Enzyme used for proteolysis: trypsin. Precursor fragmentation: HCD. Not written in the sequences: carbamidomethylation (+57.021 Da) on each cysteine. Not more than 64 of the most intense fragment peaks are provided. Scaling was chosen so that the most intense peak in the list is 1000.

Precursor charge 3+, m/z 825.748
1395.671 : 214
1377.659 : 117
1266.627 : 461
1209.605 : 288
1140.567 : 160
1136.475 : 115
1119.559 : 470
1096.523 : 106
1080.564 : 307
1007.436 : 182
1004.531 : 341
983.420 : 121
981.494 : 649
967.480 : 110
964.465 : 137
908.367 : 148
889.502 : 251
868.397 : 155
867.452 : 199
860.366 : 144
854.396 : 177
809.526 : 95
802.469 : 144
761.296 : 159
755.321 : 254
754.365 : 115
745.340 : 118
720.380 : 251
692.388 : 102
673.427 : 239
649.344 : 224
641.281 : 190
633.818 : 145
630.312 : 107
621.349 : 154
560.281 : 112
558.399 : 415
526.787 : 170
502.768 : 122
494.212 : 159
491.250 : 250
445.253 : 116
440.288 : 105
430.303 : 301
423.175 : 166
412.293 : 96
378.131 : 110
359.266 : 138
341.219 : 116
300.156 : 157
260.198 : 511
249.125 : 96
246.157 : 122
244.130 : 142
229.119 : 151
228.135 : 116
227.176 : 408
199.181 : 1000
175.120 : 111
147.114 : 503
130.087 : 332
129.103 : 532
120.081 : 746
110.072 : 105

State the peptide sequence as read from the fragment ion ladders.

The precursor appears at m/z 825.748 with charge 3+; its neutral mass is 2474.222 Da.

From the C-terminus, the y series, with water plus one proton (19.018) as its origin:
y1 147.114: +128.096 = K
y2 260.198: +113.084 = L/I
y3 359.266: +99.068 = V
y4 430.303: +71.037 = A
y5 558.399: +128.096 = K
y6 673.427: +115.028 = D
y7 802.469: +129.042 = a mass that would fit E
y8 889.502: +87.033 = S
y9 1004.531: +115.029 = D
y10 1119.559: +115.028 = D
y11 1266.627: +147.068 = F
y12 1395.671: +129.044 = E
Gap from the last y ion to MH+: 1079.56 = residues left unassigned

With a proton (1.007) as the starting point, the b ladder from the N-terminus reads:
b2 227.176: +226.169 = a mass that would fit L/I + L/I
b3 341.219: +114.043 = N
b(n) 649.344: +308.125 = residues left unassigned
b(n) 720.380: +71.036 = A
b(n) 867.452: +147.072 = F
b(n) 981.494: +114.042 = N
b(n) 1080.564: +99.070 = V
b(n) 1209.605: +129.041 = E

From these steps alone: [226.169 Da]N[308.125 Da]AFNVEFDDS[129.042 Da]DKAVLK. L stands for leucine or isoleucine, which have the same mass.

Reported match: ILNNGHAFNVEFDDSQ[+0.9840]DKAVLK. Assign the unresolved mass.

226.169: IL, 226.168 by calculation
308.125: NGH, 308.123 by calculation
129.042: Q[+0.9840], 129.043 by calculation
The whole peptide comes to 2474.208 Da, against 2474.222 measured.

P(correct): 99%
Annotation: immonium H at 110.072 | immonium F at 120.081 | y1-H2O at 129.103 | y1-NH3 at 130.087 | y1 at 147.114 | a2 at 199.181 | b2 at 227.176 | internal LN at 228.135 | internal VE at 229.119 | internal DK at 244.130 | y2 at 260.198 | b3 at 341.219 | y3 at 359.266 | internal FDD at 378.131 | y4-H2O at 412.293 | internal NNGH at 423.175 | y4 at 430.303 | y8++ at 445.253 | b9++ at 491.250 | y9++ at 502.768 | y5 at 558.399 | y10++ at 560.281 | a6 at 621.349 | y11++ at 633.818 | b6 at 649.344 | y6 at 673.427 | a7 at 692.388 | b7 at 720.380 | y7 at 802.469 | b8 at 867.452 | y8 at 889.502 | b9-NH3 at 964.465 | b9 at 981.494 | y9 at 1004.531 | b10 at 1080.564 | y10 at 1119.559 | b11 at 1209.605 | y11 at 1266.627 | y12-H2O at 1377.659 | y12 at 1395.671